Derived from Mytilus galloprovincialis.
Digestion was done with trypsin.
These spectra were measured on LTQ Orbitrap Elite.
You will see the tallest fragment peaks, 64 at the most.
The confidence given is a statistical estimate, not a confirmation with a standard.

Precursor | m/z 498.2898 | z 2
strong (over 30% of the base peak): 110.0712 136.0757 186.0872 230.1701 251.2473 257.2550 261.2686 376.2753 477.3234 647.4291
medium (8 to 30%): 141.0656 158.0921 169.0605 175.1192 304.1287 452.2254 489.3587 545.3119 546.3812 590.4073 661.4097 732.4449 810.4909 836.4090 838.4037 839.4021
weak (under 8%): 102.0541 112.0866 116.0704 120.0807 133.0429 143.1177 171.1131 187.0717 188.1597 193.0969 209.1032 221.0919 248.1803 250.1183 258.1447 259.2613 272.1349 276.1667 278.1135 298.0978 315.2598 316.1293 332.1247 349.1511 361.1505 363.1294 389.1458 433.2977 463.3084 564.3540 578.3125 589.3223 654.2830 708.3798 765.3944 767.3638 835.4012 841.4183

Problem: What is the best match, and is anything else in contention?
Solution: ANYGITK[TMT6plex]
Match confidence: 98%
Close rivals: none close

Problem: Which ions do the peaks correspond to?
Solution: 477.3234 y2, 136.0757 imm Y, 647.4291 y4, 230.1701 tag ion, 376.2753 y1, 186.0872 b2, 590.4073 y3, 169.0605 b2-NH3, 158.0921 a2, 810.4909 y5, 389.1458 b4-NH3, 332.1247 b3-NH3, 349.1511 b3

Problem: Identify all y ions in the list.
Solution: y1, y2, y3, y4 and y5.

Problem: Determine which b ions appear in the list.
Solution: b2 and b3.